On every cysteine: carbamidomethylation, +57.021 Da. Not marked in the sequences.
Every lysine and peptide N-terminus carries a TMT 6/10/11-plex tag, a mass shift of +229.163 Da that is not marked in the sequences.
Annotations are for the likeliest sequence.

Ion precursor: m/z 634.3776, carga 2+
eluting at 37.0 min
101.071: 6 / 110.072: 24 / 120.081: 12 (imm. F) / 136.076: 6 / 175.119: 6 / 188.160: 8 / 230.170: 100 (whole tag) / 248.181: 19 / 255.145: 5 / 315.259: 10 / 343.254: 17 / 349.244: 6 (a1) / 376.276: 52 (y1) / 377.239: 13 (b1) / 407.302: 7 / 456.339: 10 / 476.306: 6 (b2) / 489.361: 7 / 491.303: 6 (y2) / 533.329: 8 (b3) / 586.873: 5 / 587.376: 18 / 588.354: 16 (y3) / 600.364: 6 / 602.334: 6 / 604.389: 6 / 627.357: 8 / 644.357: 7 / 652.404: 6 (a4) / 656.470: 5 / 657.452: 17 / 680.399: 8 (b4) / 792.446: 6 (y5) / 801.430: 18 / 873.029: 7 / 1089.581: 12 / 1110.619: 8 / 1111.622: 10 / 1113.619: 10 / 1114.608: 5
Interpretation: FVGFPDK
Posterior probability: 99%
Mods: only the fixed ones | Molecular formula: C56[13C]8H96N10[15N]2O14 | Monoisotopic mass: 1266.7378 Da | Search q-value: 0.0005 | Protein: Hyaluronan and proteoglycan link protein 1 (HAPLN1, P10915) | Measured neutral mass: 1266.741 Da | Order taken from the database: none

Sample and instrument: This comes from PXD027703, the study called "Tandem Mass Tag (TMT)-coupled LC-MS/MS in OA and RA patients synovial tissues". The sample was obtained from Homo sapiens. Recorded for this sample: run type: fraction series; material: synovial tissue; mixed groups: rheumatoid arthritis pools and osteoarthritis pools; extract: high pH reversed-phase peptide fraction. enzyme=trypsin. Spectra were recorded on Q Exactive using HCD fragmentation.